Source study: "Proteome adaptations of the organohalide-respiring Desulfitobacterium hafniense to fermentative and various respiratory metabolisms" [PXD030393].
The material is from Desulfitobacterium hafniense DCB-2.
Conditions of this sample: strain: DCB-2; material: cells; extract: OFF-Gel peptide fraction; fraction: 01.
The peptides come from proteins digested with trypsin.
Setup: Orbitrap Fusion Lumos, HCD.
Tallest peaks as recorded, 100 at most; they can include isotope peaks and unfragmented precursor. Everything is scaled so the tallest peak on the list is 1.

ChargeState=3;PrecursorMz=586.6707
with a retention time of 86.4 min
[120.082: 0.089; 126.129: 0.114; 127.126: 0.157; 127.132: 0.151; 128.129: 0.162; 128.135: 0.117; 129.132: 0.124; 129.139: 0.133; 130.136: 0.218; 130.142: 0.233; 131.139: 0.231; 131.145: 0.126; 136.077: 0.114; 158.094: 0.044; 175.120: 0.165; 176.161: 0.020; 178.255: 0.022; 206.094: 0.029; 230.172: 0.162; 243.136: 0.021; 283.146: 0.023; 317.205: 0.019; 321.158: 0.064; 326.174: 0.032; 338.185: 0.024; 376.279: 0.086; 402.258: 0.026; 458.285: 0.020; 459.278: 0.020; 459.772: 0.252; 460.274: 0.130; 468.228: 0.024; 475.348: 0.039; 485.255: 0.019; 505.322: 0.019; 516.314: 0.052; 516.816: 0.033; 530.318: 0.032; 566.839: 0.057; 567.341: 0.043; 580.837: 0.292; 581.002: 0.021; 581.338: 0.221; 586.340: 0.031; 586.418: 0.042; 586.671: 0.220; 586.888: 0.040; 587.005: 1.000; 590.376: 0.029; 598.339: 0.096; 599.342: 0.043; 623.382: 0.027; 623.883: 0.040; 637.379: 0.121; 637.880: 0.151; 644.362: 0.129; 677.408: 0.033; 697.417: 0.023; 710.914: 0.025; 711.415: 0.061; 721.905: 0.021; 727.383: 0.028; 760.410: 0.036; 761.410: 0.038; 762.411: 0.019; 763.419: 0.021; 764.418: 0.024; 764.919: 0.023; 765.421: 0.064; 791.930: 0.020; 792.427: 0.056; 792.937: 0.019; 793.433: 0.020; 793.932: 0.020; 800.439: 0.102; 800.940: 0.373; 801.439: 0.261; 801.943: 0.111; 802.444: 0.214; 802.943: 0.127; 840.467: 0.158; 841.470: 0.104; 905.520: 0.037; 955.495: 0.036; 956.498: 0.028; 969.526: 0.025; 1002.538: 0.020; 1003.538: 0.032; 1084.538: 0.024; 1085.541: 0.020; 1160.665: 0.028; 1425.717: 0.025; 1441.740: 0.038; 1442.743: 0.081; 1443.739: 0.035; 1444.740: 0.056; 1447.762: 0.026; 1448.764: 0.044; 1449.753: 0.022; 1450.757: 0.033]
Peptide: [TMT6plex]-SK[TMT6plex]EDLELFYR, confident
Mods: a TMT 6/10/11-plex tag on the N-terminus and a TMT 6/10/11-plex tag on K2; Calculated monoisotopic mass: 1756.9765 Da; Backbone bonds with an ion: 9 of 9; Species: Desulfitobacterium hafniense; Measured neutral mass: 1756.990 Da; Order not fixed by the main ion series: none
Peak annotations: 120.08 immonium F | 126.13 reporter | 127.13 reporter | 127.13 reporter | 128.13 reporter | 128.14 reporter | 129.13 reporter | 129.14 reporter | 130.14 reporter | 130.14 reporter | 131.14 reporter | 131.15 reporter | 136.08 immonium Y | 158.09 y1-NH3+ | 175.12 y1+ | 230.17 intact tag | 243.14 int LE | 317.21 b1+ | 321.16 y2-NH3+ | 338.19 y2+ | 402.26 b3++ | 459.77 b4++ | 460.27 b4++ 13C | 468.23 y3-NH3+ | 485.26 y3+ | 516.31 b5++ | 516.82 b5++ 13C | 580.84 b6++ | 581.34 b6++ 13C | 586.67 prec+++ | 598.34 y4+ | 599.34 y4+ 13C | 637.38 b7++ | 637.88 b7++ 13C | 710.91 b8++ | 727.38 y5+ | 840.47 y6+ | 841.47 y6+ 13C | 955.50 y7+ | 956.50 y7+ 13C | 1084.54 y8+ | 1085.54 y8+ 13C | 1160.67 b6+